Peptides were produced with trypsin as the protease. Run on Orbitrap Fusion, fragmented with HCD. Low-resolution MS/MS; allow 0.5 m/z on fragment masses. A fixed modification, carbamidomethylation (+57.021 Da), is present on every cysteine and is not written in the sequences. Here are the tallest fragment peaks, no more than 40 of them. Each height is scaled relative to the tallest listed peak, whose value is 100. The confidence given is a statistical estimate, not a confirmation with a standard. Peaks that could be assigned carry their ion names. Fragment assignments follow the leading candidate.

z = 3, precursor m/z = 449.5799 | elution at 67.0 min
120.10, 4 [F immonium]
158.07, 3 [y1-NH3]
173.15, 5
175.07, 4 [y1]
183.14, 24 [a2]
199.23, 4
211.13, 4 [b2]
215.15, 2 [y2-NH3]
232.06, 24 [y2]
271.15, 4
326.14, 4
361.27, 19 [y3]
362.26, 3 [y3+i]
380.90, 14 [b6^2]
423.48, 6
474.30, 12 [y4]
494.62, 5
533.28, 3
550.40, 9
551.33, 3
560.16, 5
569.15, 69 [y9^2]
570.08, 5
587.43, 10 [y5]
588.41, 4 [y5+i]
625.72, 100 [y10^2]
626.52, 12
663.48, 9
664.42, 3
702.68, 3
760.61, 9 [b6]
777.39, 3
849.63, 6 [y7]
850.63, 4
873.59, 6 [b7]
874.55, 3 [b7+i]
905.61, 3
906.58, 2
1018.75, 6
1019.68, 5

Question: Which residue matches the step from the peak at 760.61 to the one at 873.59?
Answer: They sit 112.98 apart, and that matches leucine or isoleucine (L/I) (residue mass 113.08).

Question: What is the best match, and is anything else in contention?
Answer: PLMRFDLIEGR, 99%

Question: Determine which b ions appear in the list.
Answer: b2, b6 and b7.

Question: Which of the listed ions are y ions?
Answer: y1, y2, y3, y4, y5, y7, y9 and y10.

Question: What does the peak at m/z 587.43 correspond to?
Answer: Ion: y5. m/z: 587.43. Corresponds to the last 5 residues (LIEGR), charge 1+.

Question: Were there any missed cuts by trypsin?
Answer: Missed cleavages: 1; C-terminal to R4.